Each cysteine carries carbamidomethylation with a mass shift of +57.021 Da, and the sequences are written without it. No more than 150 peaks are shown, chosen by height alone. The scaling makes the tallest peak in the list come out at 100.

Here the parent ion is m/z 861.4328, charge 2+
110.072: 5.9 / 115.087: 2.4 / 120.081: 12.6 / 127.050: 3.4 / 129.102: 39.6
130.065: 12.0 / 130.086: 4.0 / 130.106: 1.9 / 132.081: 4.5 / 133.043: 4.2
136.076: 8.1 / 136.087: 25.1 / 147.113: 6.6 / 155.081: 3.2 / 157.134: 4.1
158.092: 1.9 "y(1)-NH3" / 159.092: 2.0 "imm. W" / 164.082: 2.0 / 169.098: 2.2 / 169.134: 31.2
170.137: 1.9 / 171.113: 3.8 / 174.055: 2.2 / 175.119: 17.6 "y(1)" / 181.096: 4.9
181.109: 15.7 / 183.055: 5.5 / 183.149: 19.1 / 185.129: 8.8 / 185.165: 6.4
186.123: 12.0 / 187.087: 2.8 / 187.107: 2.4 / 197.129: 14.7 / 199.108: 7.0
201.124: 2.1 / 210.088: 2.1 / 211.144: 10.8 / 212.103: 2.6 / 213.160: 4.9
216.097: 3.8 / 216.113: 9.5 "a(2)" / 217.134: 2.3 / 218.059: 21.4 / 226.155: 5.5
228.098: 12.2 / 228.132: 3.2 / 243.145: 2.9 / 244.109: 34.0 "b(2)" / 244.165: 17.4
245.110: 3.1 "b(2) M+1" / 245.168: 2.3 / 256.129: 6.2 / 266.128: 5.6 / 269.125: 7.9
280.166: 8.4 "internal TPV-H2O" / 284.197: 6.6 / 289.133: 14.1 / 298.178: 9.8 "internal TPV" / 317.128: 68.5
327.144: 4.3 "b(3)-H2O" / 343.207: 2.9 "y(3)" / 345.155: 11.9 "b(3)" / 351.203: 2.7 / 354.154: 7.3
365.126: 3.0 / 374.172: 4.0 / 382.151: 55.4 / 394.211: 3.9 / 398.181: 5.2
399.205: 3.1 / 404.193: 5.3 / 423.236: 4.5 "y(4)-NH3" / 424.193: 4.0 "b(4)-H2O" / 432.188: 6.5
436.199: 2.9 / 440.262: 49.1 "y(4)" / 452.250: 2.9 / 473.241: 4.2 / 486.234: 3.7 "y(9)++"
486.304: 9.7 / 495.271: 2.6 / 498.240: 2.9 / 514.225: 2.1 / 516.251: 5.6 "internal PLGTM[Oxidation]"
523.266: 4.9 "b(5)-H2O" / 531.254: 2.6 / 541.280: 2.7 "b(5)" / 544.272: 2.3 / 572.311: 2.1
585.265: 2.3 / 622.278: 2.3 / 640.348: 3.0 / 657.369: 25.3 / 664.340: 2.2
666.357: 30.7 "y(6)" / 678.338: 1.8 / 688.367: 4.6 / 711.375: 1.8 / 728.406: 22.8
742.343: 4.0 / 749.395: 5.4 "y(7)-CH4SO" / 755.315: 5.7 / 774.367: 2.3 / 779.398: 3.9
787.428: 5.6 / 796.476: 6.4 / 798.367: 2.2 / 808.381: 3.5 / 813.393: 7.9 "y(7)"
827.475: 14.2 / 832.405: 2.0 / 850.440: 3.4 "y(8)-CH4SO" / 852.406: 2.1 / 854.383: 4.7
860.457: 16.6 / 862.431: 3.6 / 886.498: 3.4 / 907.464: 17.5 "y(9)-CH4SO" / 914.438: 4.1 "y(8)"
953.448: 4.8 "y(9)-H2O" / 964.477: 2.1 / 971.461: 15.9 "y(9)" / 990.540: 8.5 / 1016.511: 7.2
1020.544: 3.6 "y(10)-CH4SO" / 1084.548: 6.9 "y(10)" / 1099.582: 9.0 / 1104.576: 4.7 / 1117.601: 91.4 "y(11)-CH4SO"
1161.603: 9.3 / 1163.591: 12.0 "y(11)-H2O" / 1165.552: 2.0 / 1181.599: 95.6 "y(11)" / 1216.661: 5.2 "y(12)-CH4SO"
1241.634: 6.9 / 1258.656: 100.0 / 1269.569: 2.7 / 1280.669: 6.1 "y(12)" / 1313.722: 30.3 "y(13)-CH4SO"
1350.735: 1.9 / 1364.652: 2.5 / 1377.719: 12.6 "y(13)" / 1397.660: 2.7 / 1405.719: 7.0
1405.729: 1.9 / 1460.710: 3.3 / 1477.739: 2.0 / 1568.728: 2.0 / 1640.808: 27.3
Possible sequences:
- GWTPVPLGTM[Oxidation]PEPPAR (0.90)
Modified residues: oxidation on M10
Elemental formula: C78H120N20O22S
Calculated monoisotopic mass: 1720.8607 Da
Precursor error: -5.6 ppm
Intensity explained: 36%
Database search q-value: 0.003
Order taken from the database: G1-W2, P11-E12, P14-A15

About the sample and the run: The study's record names Spodoptera frugiperda and Trichoplusia ni. Sample details: strain: Sf21; material: cells; extract: tryptic peptides, high pH reversed-phase prefractionated; method: MaxQuant Andromeda peak list, HCD FTMS. The peptides result from digestion with trypsin. Processing: isotope clusters collapsed and converted to charge 1; other peaks left as measured.